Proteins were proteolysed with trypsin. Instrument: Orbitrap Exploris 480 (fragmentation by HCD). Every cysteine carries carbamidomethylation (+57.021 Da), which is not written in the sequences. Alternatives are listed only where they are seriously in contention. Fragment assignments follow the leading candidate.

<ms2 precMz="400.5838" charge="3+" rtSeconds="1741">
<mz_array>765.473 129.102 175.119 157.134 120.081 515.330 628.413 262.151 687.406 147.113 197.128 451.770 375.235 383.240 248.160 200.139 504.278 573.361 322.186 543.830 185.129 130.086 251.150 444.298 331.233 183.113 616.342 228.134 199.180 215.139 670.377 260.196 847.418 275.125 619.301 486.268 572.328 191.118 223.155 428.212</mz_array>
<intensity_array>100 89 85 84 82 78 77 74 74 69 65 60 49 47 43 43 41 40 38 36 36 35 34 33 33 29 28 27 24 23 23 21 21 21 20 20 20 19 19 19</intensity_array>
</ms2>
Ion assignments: 175.119 -> y1 +R | 444.298 -> y4 +GVL | 515.330 -> y5 +A | 628.413 -> y6 +I | 765.473 -> y7 +H | 383.240 -> y7^2 | 451.770 -> y8^2 +H | 543.830 -> y10^2 +AI | 185.129 -> b2 +LA | 572.328 -> b5 +IHH | 157.134 -> a2 | 228.134 -> internal AGV | 322.186 -> internal AIH
Plausible peptides:
1. LAIHHIAGVLR - 0.99
Elemental formula: C55H94N18O12
Calculated mass: 1198.7299 Da
Mass error: -0.2 ppm
Cleavages seen: 8 of 10
Residues whose order the peaks leave open: G8-L10